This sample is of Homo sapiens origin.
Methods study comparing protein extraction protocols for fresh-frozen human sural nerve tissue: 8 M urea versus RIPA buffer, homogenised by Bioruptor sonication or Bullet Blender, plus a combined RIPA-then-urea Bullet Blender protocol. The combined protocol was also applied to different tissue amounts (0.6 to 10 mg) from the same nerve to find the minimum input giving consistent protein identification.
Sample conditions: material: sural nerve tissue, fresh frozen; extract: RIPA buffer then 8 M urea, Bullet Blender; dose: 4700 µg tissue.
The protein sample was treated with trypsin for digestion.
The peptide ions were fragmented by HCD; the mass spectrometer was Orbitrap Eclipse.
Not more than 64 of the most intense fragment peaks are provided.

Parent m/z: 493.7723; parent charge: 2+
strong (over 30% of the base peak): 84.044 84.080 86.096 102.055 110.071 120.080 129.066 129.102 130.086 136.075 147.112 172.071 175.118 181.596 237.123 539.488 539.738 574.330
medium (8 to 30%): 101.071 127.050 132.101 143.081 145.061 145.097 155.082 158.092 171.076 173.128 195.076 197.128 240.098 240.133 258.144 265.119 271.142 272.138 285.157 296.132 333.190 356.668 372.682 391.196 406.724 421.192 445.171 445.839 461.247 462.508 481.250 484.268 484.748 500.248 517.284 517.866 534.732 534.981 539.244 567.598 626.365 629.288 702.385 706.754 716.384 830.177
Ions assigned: 175.118 is y1 +R, 333.190 is y3 +GT, 461.247 is y4 +Q, 574.330 is y5 +L, 702.385 is y6 +Q, 172.071 is b2 +GN, 285.157 is b3 +L, 158.092 is y1-NH3, 84.044 is immonium Q-NH3, 86.096 is immonium L/I, 101.071 is immonium Q
Possible identities:
1. GNLQLQGTR: 99%
Theoretical neutral mass: 985.5305 Da
Explained intensity: 24%
Protein match: Chondroitin sulfate proteoglycan 4 (CSPG4, Q6UVK1)
Residues: 832-840
Species: Homo sapiens
Measured neutral mass: 985.530 Da
Residues whose order the peaks leave open: G1-N2, G7-T8